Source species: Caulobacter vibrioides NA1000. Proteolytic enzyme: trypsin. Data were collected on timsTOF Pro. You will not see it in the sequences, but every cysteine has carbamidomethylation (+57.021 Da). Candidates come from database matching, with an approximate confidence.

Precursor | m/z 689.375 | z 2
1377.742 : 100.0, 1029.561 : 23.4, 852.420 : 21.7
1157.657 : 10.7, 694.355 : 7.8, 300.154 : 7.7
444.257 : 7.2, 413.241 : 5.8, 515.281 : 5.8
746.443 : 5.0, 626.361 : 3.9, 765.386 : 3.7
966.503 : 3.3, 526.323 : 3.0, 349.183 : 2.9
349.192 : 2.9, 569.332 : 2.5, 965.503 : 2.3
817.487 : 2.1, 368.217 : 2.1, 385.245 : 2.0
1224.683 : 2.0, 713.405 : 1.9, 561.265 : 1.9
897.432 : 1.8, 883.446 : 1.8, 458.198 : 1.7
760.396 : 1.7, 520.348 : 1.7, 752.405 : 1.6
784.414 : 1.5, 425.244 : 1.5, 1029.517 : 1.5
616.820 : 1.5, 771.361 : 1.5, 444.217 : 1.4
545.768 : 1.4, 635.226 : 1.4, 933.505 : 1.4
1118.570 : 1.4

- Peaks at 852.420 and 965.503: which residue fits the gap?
  That is a gap of 113.083, so it matches leucine or isoleucine (L/I) (residue mass 113.084).

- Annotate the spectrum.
  444.257 y4
694.355 y6
765.386 y7
852.420 y8
965.503 y9
300.154 b3
413.241 b4
526.323 b5
385.245 a4
1377.742 p

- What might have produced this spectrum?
  AVEILSASYPATR [99%]

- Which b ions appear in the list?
  b3, b4 and b5.

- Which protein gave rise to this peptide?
  Beta-galactosidase (CCNA_02891, A0A0H3CBS5), residues 248 to 260.

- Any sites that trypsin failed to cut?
  The peptide contains none.

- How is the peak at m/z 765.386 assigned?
  That peak, m/z 765.386, is y7: the last 7 residues (ASYPATR), charge 1+.